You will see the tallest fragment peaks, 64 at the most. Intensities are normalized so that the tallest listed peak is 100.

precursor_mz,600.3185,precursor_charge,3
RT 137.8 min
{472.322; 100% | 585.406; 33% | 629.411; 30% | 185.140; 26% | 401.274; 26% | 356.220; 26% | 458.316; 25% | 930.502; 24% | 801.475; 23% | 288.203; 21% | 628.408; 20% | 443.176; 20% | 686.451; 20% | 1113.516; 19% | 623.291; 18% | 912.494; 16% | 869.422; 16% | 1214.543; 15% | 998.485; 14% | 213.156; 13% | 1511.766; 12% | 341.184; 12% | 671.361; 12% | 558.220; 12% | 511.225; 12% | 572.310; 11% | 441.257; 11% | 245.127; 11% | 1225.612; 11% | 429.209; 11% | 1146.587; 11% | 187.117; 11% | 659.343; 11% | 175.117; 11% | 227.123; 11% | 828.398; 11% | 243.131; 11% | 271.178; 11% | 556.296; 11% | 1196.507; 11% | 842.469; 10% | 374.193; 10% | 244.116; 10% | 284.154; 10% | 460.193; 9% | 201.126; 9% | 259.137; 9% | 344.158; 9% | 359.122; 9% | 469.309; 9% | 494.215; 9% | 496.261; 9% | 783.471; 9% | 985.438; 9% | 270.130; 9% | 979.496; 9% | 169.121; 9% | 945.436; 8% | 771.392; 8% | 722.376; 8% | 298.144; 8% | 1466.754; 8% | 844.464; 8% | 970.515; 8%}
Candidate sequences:
1) VLVDEPSEEDTIAILR (almost certain)
Modified residues: none
Precursor mass error: -1.3 ppm
Intensity explained: 39%
Cleavages seen: 10 of 15
Ion assignments: 175.117 is y1 | 213.156 is b2 | 271.178 is y2-NH3 | 288.203 is y2 | 443.176 is internal-EPSE | 472.322 is y4 | 556.296 is b5 | 585.406 is y5 | 686.451 is y6 | 722.376 is b7-H2O | 783.471 is y7-H2O | 801.475 is y7 | 869.422 is b8 | 998.485 is b9 | 1113.516 is b10 | 1146.587 is y10 | 1214.543 is b11 | 1511.766 is b14

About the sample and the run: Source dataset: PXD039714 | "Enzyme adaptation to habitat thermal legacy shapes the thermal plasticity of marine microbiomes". Native proteomes of marine sediment microbial communities from sites along a latitudinal temperature gradient were analysed by shotgun proteomics. The study asks whether enzyme thermal adaptation to habitat temperature (mean annual temperature and variability) explains microbiome thermal plasticity. Recorded for this sample: organism: marine sediment microbial community; material: marine sediment proteome. The protease here was trypsin. Instrument for these spectra: TripleTOF 5600.